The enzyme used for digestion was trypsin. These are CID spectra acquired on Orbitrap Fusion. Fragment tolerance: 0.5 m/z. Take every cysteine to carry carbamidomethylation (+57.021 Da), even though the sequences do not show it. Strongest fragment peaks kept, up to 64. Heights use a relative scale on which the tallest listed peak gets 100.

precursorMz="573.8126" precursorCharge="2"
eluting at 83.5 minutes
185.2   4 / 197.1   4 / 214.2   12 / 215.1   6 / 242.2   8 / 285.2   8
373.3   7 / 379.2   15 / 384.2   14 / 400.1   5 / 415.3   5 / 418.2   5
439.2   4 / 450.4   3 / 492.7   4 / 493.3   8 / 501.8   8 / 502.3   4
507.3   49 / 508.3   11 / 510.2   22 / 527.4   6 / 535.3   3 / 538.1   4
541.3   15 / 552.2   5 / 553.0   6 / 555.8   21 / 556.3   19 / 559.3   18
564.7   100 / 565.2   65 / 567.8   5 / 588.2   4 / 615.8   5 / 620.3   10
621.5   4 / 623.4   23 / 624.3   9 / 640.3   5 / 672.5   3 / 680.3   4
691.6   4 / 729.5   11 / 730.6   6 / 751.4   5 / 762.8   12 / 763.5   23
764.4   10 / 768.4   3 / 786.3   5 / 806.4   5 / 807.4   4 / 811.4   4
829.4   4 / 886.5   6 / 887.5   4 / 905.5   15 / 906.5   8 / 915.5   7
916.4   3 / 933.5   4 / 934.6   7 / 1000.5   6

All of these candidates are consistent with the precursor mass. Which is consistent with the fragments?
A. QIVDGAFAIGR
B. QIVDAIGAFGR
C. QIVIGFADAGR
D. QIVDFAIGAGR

B.

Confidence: almost certain, 99%
Peak annotations: [(564.7, "precursor-H2O^2"), (507.3, "y5"), (623.4, "b6-NH3"), (510.2, "b5-NH3"), (379.2, "y3"), (905.5, "y9"), (214.2, "a2 or y2-H2O"), (508.3, "y5 iso1"), (620.3, "y6"), (624.3, "b6-NH3 iso1"), (906.5, "y9 iso1"), (242.2, "b2"), (915.5, "b9"), (527.4, "b5"), (1000.5, "y10-H2O"), (806.4, "y8"), (751.4, "b8-NH3"), (680.3, "b7-NH3"), (621.5, "y6 iso1"), (439.2, "b4-NH3"), (916.4, "b9 iso1"), (768.4, "b8")]